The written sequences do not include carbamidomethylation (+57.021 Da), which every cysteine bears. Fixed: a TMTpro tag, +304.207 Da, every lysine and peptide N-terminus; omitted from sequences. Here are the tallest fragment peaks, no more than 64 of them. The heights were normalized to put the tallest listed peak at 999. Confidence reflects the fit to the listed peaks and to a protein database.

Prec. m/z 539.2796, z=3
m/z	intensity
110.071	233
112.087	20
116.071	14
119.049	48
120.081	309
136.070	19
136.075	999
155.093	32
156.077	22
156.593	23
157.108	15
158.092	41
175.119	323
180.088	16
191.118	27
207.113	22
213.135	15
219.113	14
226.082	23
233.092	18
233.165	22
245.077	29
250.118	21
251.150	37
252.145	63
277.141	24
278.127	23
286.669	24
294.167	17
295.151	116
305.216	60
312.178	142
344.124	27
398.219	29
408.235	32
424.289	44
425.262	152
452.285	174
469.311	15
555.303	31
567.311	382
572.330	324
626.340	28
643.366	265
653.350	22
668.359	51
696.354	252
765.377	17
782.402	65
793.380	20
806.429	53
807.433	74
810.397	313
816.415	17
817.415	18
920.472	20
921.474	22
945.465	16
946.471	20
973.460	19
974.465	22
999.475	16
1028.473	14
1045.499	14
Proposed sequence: FDENYAFLHR
ID confidence: 0.99
Modifications: only the fixed ones; Molecular formula: C69[13C]7H107N17[15N]2O20; Monoisotopic mass: 1614.8115 Da; Bond coverage: 9 of 9; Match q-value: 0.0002; Protein match: DNA dC->dU-editing enzyme APOBEC-3B (APOBEC3B, Q9UH17); Residues: 174-183; Observed mass: 1614.817 Da
Annotation:
110.071	233	imm H
112.087	20	imm R-NH3
116.071	14	?
119.049	48	?
120.081	309	imm F
136.070	19	?
136.075	999	imm Y
155.093	32	?
156.077	22	?
156.593	23	y2++
157.108	15	y1-H2O+
158.092	41	y1-NH3+
175.119	323	y1+
180.088	16	?
191.118	27	internal-AF-CO
207.113	22	?
213.135	15	y3++
219.113	14	internal-AF
226.082	23	?
233.092	18	?
233.165	22	?
245.077	29	internal-DE
250.118	21	?
251.150	37	internal-LH
252.145	63	?
277.141	24	?
278.127	23	?
286.669	24	y4++
294.167	17	y2-H2O+
295.151	116	y2-NH3+
305.216	60	tag ion
312.178	142	y2+
344.124	27	?
398.219	29	internal-FLH
408.235	32	y3-NH3+
424.289	44	a1+
425.262	152	y3+
452.285	174	b1+
469.311	15	?
555.303	31	y4-NH3+
567.311	382	b2+
572.330	324	y4+
626.340	28	y5-NH3+
643.366	265	y5+
653.350	22	?
668.359	51	a3+
696.354	252	b3+
765.377	17	?
782.402	65	a4+
793.380	20	?
806.429	53	y6+
807.433	74	?
810.397	313	b4+
816.415	17	?
817.415	18	?
920.472	20	y7+
921.474	22	y7+ 13C
945.465	16	a5+
946.471	20	a5+ 13C
973.460	19	b5+
974.465	22	b5+ 13C
999.475	16	?
1028.473	14	?
1045.499	14	?

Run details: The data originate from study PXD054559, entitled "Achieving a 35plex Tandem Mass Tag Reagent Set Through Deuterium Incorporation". The sample is from Homo sapiens. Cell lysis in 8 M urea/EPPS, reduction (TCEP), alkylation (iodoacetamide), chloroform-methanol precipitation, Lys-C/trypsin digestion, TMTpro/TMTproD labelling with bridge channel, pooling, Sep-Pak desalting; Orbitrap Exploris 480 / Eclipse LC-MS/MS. Recorded for this sample: material: cells. Proteins were proteolysed with trypsin. Frag. method: HCD.